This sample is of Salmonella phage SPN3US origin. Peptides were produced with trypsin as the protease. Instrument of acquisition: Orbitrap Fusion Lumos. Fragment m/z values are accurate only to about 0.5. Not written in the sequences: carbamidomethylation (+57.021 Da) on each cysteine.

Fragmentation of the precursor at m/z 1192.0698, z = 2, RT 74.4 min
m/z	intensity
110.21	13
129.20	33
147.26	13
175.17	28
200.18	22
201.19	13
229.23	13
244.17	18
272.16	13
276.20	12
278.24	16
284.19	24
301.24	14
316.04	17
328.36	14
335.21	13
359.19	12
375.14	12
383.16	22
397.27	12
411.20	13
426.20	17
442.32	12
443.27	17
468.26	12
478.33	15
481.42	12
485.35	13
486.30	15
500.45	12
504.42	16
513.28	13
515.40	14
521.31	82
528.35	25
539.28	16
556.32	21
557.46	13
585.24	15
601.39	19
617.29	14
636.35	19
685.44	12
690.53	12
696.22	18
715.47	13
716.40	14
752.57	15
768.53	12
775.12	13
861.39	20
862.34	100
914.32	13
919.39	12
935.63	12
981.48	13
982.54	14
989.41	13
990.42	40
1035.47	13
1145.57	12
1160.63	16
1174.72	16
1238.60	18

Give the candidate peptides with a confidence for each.
#1 AKQDLEM[Oxidation]EALTFKPEDWGMK - 99%

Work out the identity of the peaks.
129.20 y1-H2O; 147.26 y1; 200.18 b2; 278.24 y2; 328.36 b3; 335.21 y3; 426.20 b4-NH3; 443.27 b4; 521.31 y4; 528.35 a5; 539.28 b5-NH3; 556.32 b5; 636.35 y5; 685.44 b6; 862.34 y7; 990.42 y8; 1145.57 b10; 1238.60 y10